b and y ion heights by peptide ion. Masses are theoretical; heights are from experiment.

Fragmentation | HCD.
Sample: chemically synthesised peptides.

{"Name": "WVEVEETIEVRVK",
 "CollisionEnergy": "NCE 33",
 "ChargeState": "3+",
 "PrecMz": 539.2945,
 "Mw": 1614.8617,
 "ms2": [[147.113, 19, "y1"], [286.155, 17, "b2"], [315.700, 4, "y5++"], [372.242, 15, "y6++"], [402.282, 21, "y3"], [415.198, 11, "b3"], [422.766, 14, "y7++"], [487.287, 3, "y8++"], [501.351, 45, "y4"], [514.266, 8, "b4"], [551.809, 26, "y9++"], [601.343, 33, "y10++"], [630.393, 100, "y5"], [643.309, 4, "b5"], [665.864, 57, "y11++"], [715.398, 41, "y12++"], [743.477, 52, "y6"], [844.525, 49, "y7"], [973.568, 36, "y8"], [1102.610, 36, "y9"], [1201.679, 4, "y10"]]}

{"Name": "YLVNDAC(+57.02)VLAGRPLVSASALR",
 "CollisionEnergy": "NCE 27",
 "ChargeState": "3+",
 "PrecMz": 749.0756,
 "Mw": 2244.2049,
 "ms2": [[175.119, 2, "y1"], [277.155, 76, "b2"], [376.223, 10, "b3"], [457.277, 1, "y9++"], [490.266, 2, "b4"], [535.327, 2, "y10++"], [563.838, 15, "y11++"], [599.357, 18, "y12++"], [604.341, 2, "y6"], [605.293, 3, "b5"], [655.899, 23, "y13++"], [666.840, 1, "b12++"], [676.330, 1, "b6"], [705.433, 13, "y14++"], [785.448, 30, "y15++"], [820.967, 32, "y16++"], [878.480, 29, "y17++"], [913.547, 5, "y9"], [935.502, 97, "y18++"], [985.036, 100, "y19++"], [1041.578, 6, "y20++"]]}

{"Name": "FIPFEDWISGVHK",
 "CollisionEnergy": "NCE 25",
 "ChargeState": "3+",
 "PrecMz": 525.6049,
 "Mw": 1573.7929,
 "ms2": [[261.160, 11, "b2"], [264.150, 1, "y5++"], [284.172, 2, "y2"], [440.262, 2, "y4"], [527.294, 9, "y5"], [609.301, 3, "y10++"], [640.378, 2, "y6"], [657.828, 100, "y11++"], [826.457, 3, "y7"], [941.484, 2, "y8"], [1070.526, 5, "y9"], [1217.595, 1, "y10"]]}

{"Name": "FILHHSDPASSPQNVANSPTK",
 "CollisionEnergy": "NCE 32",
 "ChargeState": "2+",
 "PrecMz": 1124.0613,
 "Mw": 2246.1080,
 "ms2": [[147.113, 7, "y1"], [248.160, 10, "y2"], [261.160, 15, "b2"], [345.213, 51, "y3"], [432.245, 32, "y4"], [511.303, 44, "b4"], [546.288, 20, "y5"], [617.325, 44, "y6"], [648.362, 34, "b5"], [709.347, 5, "b13++"], [716.394, 7, "y7"], [735.394, 17, "b6"], [766.368, 10, "b14++"], [815.902, 12, "b15++"], [830.437, 10, "y8"], [850.421, 93, "b7"], [851.421, 32, "b16++"], [868.914, 29, "y17++"], [937.443, 37, "y18++"], [993.985, 27, "y19++"], [1000.485, 7, "b19++"], [1051.009, 5, "b20++"], [1055.548, 39, "y10"], [1105.542, 10, "b10"], [1142.580, 17, "y11"], [1229.612, 10, "y12"], [1397.702, 100, "y14"], [1417.686, 5, "b13"], [1512.729, 15, "y15"], [1531.729, 7, "b14"], [1599.761, 34, "y16"], [1630.797, 12, "b15"], [1701.834, 7, "b16"], [1736.820, 24, "y17"], [1815.877, 7, "b17"]]}

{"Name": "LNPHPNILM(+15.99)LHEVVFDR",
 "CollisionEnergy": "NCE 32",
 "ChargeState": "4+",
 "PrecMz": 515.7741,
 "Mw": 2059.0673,
 "ms2": [[175.119, 18, "y1"], [228.134, 22, "b2"], [325.187, 15, "b3"], [437.214, 11, "y3"], [451.230, 10, "y7++"], [507.772, 1, "y8++"], [533.617, 10, "y13+++"], [536.283, 9, "y4"], [579.303, 34, "y14+++"], [581.290, 10, "y9++"], [611.654, 12, "y15+++"], [635.351, 15, "y5"], [637.832, 13, "y10++"], [694.374, 8, "y11++"], [751.395, 9, "y12++"], [764.394, 23, "y6"], [799.922, 100, "y13++"], [901.453, 20, "y7"], [1014.537, 13, "y8"], [1161.572, 5, "y9"], [1274.656, 2, "y10"]]}